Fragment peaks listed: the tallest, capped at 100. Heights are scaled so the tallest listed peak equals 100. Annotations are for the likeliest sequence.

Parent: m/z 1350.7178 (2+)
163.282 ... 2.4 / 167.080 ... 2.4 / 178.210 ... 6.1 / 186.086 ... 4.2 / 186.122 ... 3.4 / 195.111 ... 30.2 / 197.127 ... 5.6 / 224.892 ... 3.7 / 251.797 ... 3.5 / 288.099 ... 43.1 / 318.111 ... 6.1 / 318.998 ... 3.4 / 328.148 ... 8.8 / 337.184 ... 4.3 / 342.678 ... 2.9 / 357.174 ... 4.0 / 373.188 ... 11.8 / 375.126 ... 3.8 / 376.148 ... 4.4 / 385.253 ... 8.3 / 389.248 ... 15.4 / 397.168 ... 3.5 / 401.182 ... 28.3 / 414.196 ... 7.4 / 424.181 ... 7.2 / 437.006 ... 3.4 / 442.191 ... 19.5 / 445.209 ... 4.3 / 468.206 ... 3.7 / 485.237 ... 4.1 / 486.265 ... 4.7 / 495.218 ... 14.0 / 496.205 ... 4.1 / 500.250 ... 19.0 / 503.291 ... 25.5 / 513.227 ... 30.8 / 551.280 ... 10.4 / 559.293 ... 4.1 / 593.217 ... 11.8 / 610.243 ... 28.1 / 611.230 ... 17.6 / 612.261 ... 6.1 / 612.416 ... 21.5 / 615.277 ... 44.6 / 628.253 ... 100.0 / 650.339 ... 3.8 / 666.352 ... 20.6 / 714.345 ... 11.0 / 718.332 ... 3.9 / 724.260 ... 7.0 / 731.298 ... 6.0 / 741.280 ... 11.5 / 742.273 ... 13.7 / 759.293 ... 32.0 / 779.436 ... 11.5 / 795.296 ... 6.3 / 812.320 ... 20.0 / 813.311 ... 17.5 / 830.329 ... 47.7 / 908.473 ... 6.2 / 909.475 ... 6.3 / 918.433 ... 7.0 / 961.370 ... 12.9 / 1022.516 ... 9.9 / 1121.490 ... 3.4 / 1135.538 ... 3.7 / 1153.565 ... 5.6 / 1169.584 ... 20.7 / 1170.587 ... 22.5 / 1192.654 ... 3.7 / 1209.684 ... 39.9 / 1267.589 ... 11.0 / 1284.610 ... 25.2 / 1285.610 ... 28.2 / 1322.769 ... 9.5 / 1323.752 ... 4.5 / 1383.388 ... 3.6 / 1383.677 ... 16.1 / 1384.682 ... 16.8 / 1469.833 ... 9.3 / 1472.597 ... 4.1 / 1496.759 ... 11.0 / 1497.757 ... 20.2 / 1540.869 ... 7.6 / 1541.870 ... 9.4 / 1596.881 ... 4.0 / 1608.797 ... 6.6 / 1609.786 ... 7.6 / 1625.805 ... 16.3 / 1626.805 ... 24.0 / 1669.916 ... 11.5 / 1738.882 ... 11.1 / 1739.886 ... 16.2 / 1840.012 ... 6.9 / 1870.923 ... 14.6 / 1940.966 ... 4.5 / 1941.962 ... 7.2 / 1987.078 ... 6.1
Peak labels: 288.10 is b3 | 337.18 is b4-CH4SO | 357.17 is int(QID) | 373.19 is a4 | 385.25 is y3 | 401.18 is b4 | 500.25 is b5 | 551.28 is b6-CH4SO | 612.42 is y5 | 615.28 is b6 | 714.35 is b7 | 918.43 is b9 | 1192.65 is y11-NH3 | 1209.68 is y11 | 1322.77 is y12 | 1469.83 is y13 | 1540.87 is y14 | 1541.87 is y14 13C | 1669.92 is y15 | 1840.01 is y17 | 1987.08 is y18
Proposed peptides:
* (+26.02)-GGM(+15.99)IVDVFGIEAFLPGSQIDVKPIR (confidence 90%)
Modifications: an acetaldehyde adduct on the N-terminus and oxidation on M3 | Calculated mass: 2699.4357 Da | Precursor mass error: -5.4 ppm | Explained intensity: 25% | Bonds covered: 14 of 24 | Source protein: 30S ribosomal protein S1 (rpsA, A5FG81) | Position in protein: 143-167 | Observed mass: 2699.421 Da | Order not fixed by the main ion series: G1-M3, P15-D20, V21-K22, P23-R25

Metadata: organism=Flavobacterium johnsoniae UW101. Peptides were produced with trypsin as the protease. Mass spectrometer used: Orbitrap Fusion Lumos.